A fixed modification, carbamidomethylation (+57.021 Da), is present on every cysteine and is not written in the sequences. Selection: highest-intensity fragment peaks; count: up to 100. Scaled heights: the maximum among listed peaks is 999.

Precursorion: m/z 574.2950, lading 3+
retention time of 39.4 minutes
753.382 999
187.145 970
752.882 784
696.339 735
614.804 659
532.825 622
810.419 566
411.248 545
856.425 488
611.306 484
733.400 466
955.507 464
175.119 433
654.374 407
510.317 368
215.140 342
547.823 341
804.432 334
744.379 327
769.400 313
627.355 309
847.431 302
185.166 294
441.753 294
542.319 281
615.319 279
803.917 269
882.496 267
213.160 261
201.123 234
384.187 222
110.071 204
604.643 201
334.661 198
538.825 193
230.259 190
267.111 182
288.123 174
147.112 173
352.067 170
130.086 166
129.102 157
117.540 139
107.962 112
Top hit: TGEVLHEVSN[Deamidated]GSVVHR (confidence 0.99)
Modified residues: deamidation on N10
Mass error: +5.3 ppm
Bond coverage: 10 of 15
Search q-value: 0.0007
Taxon: Homo sapiens
Neutral mass: 1719.863 Da
Fragment assignments:
696.339  b14-H2O^2
810.419  y15^2
411.248  y3
856.425  y8
611.306  y11^2
955.507  y9
175.119  y1
654.374  y6
510.317  y4
769.400  y7
847.431  b8-H2O
110.071  immonium H
288.123  b3

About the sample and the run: organism=Homo sapiens. Conditions of this sample: strain: HCCLM3; material: cells; treatment: ionizing irradiation; extract: CRTC2 pull-down, tryptic digest. Digestion: trypsin. Spectra were recorded on Orbitrap Eclipse using HCD fragmentation.